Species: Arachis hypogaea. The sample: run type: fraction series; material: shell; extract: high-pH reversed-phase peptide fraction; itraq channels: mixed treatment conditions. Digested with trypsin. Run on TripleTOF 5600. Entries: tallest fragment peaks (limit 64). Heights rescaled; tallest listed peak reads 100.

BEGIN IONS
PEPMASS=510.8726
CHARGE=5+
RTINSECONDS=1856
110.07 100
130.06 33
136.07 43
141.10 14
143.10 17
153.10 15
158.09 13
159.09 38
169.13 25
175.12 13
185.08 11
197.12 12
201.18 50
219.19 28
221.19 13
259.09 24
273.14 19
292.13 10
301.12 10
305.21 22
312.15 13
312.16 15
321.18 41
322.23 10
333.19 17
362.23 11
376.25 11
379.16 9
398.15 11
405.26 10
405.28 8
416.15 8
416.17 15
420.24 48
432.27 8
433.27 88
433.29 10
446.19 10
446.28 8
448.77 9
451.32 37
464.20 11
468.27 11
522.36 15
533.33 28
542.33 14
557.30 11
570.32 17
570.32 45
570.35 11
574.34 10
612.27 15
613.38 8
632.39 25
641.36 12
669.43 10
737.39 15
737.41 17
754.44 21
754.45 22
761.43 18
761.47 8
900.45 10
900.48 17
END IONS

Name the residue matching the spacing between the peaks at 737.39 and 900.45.
That is a gap of 163.06, so it matches tyrosine (Y) (residue mass 163.06).

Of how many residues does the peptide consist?
It has 18 residues.

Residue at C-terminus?
Arginine, symbol R.

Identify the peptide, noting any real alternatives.
(itraq8)-QHALWVPVDYHYYQIASR
Estimated probability: 99%

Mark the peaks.
110.07 -> imm. H, 136.07 -> imm. Y, 158.09 -> y1-NH3, 159.09 -> imm. W, 175.12 -> y1, 321.18 -> b3++, 333.19 -> y3, 405.28 -> a1, 416.15 -> internal DYH, 433.27 -> b1, 446.28 -> y4, 542.33 -> a2, 557.30 -> y5-NH3, 570.32 -> b2, 574.34 -> y5, 612.27 -> internal PVDYH, 613.38 -> a3, 641.36 -> b3, 737.39 -> y6, 737.41 -> b4-NH3, 754.45 -> b4, 900.45 -> y7